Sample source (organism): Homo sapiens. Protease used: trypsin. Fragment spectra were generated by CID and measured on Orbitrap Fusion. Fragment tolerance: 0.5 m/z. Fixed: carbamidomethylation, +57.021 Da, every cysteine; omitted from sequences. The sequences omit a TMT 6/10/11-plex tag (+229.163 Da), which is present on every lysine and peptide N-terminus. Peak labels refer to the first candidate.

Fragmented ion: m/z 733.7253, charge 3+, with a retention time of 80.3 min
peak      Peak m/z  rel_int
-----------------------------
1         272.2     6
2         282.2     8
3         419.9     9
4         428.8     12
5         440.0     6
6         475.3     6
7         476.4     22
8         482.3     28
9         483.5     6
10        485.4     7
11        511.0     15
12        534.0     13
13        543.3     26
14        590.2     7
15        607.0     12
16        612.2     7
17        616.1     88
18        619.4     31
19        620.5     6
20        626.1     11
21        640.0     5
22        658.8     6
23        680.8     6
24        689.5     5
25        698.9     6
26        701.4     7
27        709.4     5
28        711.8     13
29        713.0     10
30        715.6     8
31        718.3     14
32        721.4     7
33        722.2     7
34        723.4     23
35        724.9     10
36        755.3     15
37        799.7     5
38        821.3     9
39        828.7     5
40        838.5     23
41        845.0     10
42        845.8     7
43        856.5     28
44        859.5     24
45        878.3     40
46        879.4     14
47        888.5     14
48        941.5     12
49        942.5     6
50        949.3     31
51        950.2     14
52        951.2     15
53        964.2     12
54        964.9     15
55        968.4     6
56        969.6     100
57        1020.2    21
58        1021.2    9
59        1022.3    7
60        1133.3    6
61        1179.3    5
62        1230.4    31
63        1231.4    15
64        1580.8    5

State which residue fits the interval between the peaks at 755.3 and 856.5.
Here the gap is 101.2, a match for threonine (T) with its residue mass of 101.0.

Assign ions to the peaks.
y2 +PR = 272.2, y4 +PL = 482.3, y5 +H = 619.4, y7 +SD = 821.3, y8 +G = 878.3, y8^2 = 440.0, y9 +A = 949.3, y9^2 = 475.3, y10 +A = 1020.2, y10^2 = 511.0, y12 +PL = 1230.4, y12^2 = 616.1, y14^2 +TL = 723.4, b3 +SPE = 543.3, b5 +PD = 755.3, b6 +T = 856.5, b6^2 = 428.8, b7 +L = 969.6, b8^2 +P = 534.0, b10^2 +LA = 626.1, b14 = 1580.8, b15^2 +H = 859.5, b17^2 +PL = 964.9, y12-H2O^2 = 607.0, b6-H2O = 838.5, b12-H2O^2 = 680.8, a7 = 941.5, y4 iso1 = 483.5, y5 iso1 = 620.5, y8 iso1 = 879.4, y9 iso1 = 950.2, y10 iso1 = 1021.2, y12 iso1 = 1231.4

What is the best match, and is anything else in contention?
1. SPEPDTLPLAAGSDHPLPR: 99%

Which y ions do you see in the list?
y2, y4, y5, y7, y8, y9, y10, y12 and y14.